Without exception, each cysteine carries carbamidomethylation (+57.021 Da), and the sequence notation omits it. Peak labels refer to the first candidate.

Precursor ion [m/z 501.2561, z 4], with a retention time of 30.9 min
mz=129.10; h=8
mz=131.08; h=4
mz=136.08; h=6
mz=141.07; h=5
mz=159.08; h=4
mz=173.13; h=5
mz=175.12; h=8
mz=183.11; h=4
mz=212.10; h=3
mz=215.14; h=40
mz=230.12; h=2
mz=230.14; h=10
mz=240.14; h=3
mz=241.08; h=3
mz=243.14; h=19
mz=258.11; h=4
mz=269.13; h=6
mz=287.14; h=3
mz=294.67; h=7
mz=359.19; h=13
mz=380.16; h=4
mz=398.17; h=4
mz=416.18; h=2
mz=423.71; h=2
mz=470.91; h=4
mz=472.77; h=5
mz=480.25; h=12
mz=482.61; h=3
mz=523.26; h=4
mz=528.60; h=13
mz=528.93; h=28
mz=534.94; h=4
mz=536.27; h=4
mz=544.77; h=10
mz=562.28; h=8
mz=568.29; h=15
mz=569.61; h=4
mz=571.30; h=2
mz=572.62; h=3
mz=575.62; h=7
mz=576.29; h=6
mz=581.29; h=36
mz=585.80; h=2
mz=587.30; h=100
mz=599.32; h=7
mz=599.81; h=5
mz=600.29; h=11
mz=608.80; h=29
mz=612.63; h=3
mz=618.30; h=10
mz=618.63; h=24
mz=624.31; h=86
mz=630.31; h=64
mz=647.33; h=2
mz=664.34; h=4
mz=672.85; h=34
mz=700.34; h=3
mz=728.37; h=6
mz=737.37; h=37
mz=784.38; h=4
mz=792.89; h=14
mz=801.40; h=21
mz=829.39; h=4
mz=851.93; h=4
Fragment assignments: internal GT-28 at 131.08, internal GT-18 at 141.07, internal GT at 159.08, y1 at 175.12, a2 at 215.14, y3^2 at 230.14, b2 at 243.14, internal QE at 258.11, internal GTQ-18 at 269.13, internal GTQ at 287.14, y4^2 at 294.67, y5^2 at 359.19, internal EGTQ at 416.18, y6^2 at 423.71, y7^2 at 480.25, y8^2 at 544.77, y13^3 at 568.29, y4-17 at 571.30, y14^3 at 587.30, y9-17^2 at 600.29, y9^2 at 608.80, y15^3 at 630.31, y10-17^2 at 664.34, y10^2 at 672.85, y5-17 at 700.34, y11-18^2 at 728.37, y11^2 at 737.37, y12-17^2 at 792.89, y12^2 at 801.40, y6-17 at 829.39, y13^2 at 851.93
Peptide: IEGTQEKQELEEEQRR
Probability correct: 0.99
Chemical formula: C81H136N26O33 | Calculated mass: 2000.9763 Da | Precursor mass error: +9.5 ppm | Intensity explained: 61% | Protein: Transcription factor AP-4 (TFAP4, Q01664) | Residues: 279-294 | Species: Homo sapiens | Measured neutral mass: 2000.995 Da | Residues the ladder does not order: Q14-R15

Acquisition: Species of origin: Homo sapiens. The spectra were recorded with HCD fragmentation.